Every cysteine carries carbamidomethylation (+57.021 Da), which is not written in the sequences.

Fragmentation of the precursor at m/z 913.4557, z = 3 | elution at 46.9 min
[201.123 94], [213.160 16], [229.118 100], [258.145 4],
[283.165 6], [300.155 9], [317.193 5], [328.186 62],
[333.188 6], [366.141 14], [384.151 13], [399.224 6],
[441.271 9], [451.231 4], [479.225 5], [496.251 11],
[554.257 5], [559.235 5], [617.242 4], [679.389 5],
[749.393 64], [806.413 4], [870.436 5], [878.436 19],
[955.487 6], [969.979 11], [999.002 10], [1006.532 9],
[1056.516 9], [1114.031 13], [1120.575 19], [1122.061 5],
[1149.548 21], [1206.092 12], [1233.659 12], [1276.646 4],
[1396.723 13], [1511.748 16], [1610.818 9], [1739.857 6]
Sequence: DIVLADDSGLEVDYLNKEPGVYSAR
Confidence: 0.99
Precursor mass error: +0.2 ppm | Intensity explained: 88% | Bonds covered: 18 of 24 | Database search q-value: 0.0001 | Organism: Roseburia intestinalis | Neutral mass: 2737.345 Da
Peak assignments:
333.188,y3
496.251,y4
749.393,y7
878.436,y8
1006.532,y9
1120.575,y10
1233.659,y11
1396.723,y12
1511.748,y13
1610.818,y14
1739.857,y15
870.436,y15 2+
955.487,y17 2+
999.002,y18 2+
1056.516,y19 2+
1114.031,y20 2+
1149.548,y21 2+
1206.092,y22 2+
229.118,b2
328.186,b3
441.271,b4
1122.061,b21 2+
479.225,y4-NH3
201.123,a2
213.160,int. IV
258.145,int. KE
300.155,int. LAD
399.224,int. VLAD

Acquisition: The origin of the sample is Roseburia intestinalis L1-82. Conditions of this sample: strain: L1-82; genome: PRJNA30005; medium: YCFA with 0.5% glucose; time: mid-exponential phase. Proteins were proteolysed with trypsin. The measurements used Q Exactive as the mass spectrometer and HCD for fragmentation.